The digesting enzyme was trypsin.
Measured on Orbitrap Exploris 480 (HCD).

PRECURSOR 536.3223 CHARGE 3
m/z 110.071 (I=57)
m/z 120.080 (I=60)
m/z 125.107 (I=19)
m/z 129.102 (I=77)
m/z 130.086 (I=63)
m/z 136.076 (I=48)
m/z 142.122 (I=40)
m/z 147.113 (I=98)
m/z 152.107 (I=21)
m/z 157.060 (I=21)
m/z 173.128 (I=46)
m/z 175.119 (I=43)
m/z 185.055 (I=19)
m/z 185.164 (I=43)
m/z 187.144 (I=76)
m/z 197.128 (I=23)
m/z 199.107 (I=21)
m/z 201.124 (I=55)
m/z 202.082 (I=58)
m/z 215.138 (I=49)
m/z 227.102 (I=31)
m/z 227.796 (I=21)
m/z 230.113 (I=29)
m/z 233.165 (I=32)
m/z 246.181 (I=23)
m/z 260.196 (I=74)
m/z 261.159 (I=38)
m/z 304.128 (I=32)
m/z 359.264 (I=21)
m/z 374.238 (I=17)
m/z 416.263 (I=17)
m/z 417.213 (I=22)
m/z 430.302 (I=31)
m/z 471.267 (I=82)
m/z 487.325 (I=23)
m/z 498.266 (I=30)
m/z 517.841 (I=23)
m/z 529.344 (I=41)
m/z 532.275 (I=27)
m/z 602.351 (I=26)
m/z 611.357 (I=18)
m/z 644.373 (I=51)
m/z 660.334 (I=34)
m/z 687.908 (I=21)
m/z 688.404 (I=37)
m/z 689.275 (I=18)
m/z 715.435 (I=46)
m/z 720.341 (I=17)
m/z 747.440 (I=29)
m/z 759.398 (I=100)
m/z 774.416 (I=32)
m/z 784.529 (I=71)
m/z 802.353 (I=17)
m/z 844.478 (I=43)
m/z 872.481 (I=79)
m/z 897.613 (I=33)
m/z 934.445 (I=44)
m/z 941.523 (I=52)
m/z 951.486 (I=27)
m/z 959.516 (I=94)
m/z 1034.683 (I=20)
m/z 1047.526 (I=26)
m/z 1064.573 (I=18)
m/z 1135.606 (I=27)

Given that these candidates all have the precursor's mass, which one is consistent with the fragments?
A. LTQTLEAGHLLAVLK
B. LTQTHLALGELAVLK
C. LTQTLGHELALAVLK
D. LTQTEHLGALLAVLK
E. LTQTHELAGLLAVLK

The answer is LTQTEHLGALLAVLK, option D.

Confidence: 99%
Peak annotations:
  147.113 y1
  260.196 y2
  359.264 y3
  430.302 y4
  784.529 y8
  897.613 y9
  1034.683 y10
  517.841 y10(2+)
  747.440 y14(2+)
  215.138 b2
  951.486 b9
  1064.573 b10
  129.102 y1-H2O
  130.086 y1-NH3
  687.908 y13-H2O(2+)
  688.404 y13-NH3(2+)
  197.128 b2-H2O
  187.144 a2
  110.071 H immonium
Apparently also in the isolation window: LSLDDLLQR, 2+, precursor 536.80. Ions: y1 175.119, b2 201.124, y3 416.263, y4 529.344, y5 644.373, y6 759.398, y7 872.481, y8 959.516